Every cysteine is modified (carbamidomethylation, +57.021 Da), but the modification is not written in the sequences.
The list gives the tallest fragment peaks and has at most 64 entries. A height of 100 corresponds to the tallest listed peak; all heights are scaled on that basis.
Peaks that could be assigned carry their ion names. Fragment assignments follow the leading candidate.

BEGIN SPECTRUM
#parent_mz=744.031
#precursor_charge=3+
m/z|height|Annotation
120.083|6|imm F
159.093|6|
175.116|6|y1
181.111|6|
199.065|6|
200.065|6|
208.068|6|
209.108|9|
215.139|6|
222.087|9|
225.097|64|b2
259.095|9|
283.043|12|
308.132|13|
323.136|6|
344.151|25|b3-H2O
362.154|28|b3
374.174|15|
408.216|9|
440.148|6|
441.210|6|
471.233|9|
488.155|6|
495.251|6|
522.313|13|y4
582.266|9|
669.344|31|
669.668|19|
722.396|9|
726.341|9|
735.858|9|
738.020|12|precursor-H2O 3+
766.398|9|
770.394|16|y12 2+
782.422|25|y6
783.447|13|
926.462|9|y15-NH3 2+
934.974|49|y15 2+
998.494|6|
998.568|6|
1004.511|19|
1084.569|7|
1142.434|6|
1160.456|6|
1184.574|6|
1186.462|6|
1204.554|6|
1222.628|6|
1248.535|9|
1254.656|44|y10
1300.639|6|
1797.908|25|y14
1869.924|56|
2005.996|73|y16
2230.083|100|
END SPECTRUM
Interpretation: SHHAEEERPEFVPYPHLR (fairly confident)
Modifications: none; Elemental formula: C100H144N30O29; Monoisotopic mass: 2229.0715 Da; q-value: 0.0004; Observed mass: 2229.071 Da

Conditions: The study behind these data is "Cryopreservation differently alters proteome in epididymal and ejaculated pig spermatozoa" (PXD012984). The biological source of the sample is Sus scrofa domesticus. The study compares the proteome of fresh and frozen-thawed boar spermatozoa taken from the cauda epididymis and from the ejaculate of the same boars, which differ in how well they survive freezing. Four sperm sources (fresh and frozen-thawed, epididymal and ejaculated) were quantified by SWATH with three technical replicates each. Sample conditions: material: spermatozoa. The proteins were cleaved with trypsin. The instrument used was TripleTOF 5600.